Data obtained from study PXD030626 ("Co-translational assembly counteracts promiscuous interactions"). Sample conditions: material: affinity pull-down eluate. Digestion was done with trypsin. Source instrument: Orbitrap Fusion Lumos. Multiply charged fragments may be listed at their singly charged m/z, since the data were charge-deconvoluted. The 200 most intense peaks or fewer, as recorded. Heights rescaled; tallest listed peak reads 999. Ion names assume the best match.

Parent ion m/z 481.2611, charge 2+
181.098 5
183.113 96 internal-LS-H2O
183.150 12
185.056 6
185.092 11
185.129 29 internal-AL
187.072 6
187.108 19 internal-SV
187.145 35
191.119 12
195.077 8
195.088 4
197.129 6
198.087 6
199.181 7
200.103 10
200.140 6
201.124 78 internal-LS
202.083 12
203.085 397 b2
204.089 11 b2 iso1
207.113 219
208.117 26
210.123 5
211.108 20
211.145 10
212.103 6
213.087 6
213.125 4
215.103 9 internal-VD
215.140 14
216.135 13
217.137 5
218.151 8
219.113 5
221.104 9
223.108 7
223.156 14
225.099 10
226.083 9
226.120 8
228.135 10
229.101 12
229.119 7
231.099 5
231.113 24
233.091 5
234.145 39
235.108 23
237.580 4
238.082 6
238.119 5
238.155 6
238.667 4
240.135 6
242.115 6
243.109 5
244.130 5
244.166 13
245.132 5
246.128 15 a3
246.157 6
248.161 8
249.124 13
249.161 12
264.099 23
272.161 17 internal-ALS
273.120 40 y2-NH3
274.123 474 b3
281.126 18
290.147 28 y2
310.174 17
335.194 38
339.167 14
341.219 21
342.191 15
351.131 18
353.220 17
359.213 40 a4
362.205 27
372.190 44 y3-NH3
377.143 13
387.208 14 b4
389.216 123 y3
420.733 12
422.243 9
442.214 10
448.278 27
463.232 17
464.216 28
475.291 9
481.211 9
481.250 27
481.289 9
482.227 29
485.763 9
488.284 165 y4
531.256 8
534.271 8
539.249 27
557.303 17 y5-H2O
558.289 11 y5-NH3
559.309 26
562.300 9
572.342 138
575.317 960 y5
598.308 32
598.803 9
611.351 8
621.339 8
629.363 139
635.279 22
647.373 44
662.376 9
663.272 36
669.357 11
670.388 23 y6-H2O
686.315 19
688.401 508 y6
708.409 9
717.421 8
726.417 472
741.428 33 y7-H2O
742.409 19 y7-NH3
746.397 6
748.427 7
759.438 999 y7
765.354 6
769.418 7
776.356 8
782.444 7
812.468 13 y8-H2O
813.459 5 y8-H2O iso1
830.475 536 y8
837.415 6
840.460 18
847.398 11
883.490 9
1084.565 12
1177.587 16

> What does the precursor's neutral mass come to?
Subtract 1.00728 from the m/z and multiply the result by 2: 960.508 Da.

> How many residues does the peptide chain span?
9 residues in total.

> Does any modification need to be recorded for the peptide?
No, none.

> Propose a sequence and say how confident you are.
MAALSVVDR - 99%

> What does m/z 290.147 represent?
At m/z 290.147: y2, corresponding to the last 2 residues (DR), charge 1+.

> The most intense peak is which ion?
m/z 759.438 corresponds to y7, i.e. the last 7 residues (ALSVVDR), charge 1+.